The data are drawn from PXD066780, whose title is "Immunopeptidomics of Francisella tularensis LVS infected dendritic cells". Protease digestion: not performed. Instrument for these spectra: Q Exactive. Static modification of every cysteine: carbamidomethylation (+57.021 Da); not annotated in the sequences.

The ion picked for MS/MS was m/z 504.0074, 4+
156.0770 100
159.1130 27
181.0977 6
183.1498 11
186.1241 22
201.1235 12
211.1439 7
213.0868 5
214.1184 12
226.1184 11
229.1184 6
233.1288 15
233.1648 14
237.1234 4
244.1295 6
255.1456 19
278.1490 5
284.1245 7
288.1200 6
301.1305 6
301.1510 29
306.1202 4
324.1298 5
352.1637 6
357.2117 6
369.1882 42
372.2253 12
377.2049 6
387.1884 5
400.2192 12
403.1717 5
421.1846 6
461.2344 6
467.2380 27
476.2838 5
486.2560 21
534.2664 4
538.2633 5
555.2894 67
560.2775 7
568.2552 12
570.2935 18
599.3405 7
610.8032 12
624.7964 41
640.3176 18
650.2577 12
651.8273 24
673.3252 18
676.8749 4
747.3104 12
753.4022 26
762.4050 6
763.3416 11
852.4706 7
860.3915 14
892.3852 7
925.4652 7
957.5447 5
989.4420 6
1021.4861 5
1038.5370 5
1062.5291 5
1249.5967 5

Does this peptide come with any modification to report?
No, nothing to report.

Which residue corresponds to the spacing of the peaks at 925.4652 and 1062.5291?
Peak-to-peak difference 137.0639; matches histidine (H), residue mass 137.0589.

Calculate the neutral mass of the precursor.
2012.000 Da, calculated as (m/z − 1.00728) × 4.

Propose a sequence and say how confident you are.
1) LDKEIYYHGEPISVNVH: 0.99

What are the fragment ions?
* 156.08 = y1
* 555.29 = y5
* 369.19 = y3
* 624.80 = b10++
* 301.15 = SVN internal
* 186.12 = VN-CO internal
* 486.26 = b4
* 255.15 = y2
* 673.33 = b11++
* 400.22 = SVNV internal
* 214.12 = VN internal
* 201.12 = a2
* 183.15 = PI-CO internal
* 226.12 = y4-NH3++
* 599.34 = b5
* 925.47 = b7
* 284.12 = GEP internal
* 211.14 = PI internal
* 560.28 = b9++
* 244.13 = DK internal
* 229.12 = b2
* 762.41 = b6
* 357.21 = b3
* 301.13 = YH internal
* 352.16 = y3-NH3
* 421.18 = HGEP internal
* 324.13 = HGE internal
* 278.15 = y5++
* 538.26 = y5-NH3
* 1062.53 = b8
* 306.12 = HGE-H2O internal

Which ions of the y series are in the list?
y1, y2, y3 and y5.

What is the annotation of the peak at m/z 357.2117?
The identity of the m/z 357.2117 peak is b3: the first 3 residues (LDK), charge 1+.

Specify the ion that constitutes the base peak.
m/z 156.0770, ion y1, the last residue (H), charge 1+.

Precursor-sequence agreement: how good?
m/z (calc) = 504.0074; error = +0.1 ppm.